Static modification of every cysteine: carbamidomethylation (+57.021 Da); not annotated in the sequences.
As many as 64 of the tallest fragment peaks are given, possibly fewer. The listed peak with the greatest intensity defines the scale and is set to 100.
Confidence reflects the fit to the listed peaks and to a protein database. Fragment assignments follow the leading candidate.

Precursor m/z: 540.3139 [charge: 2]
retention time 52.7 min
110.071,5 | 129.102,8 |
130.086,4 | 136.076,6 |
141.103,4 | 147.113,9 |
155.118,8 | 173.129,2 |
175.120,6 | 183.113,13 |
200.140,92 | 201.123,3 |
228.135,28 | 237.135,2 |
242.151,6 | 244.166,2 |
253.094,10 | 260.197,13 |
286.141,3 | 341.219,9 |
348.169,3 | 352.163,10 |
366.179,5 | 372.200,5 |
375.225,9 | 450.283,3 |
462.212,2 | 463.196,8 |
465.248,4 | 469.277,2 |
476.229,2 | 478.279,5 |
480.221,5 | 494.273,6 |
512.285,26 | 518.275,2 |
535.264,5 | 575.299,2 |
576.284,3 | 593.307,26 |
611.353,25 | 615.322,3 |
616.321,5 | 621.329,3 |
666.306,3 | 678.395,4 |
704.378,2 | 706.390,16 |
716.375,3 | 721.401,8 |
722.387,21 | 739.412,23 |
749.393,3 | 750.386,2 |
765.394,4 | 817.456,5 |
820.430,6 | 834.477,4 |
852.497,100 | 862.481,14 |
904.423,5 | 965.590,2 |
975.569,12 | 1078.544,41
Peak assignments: y7+ = 852.497; a2+ = 200.140; b2+ = 228.135; y4+ = 512.285; y5+ = 611.353; y6+ = 739.412; y6-NH3+ = 722.387; y2+ = 260.197; int. VHD = 352.163; int. HD = 253.094; b3+ = 341.219; y3+ = 375.225; y1+ = 147.113; y1-H2O+ = 129.102; y6-H2O+ = 721.401; int. LQ = 242.151; y4-H2O+ = 494.273; b7+ = 820.430; int. LQVH = 478.279; int. QVHD = 480.221; imm(H) = 110.071; int. HDL = 366.179; int. VHDL = 465.248; y1-NH3+ = 130.086; b4+ = 469.277; int. VH = 237.135; y8+ = 965.590
Top candidate: NILQVHDLK [99%]
Chemical formula: C48H82N14O14
Intensity explained: 65%
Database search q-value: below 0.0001
Precursor neutral mass: 1078.613 Da
Order not fixed by the main ion series: none

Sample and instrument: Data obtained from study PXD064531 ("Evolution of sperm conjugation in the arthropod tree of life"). Sample details: organism: Cuerna striata; material: spermatostyles (pooled from several males); extract: SDS-PAGE gel slice, in-gel tryptic digest; fraction: gel slice 2. Cleaved with trypsin. Mass spectrometer: Orbitrap Fusion Lumos.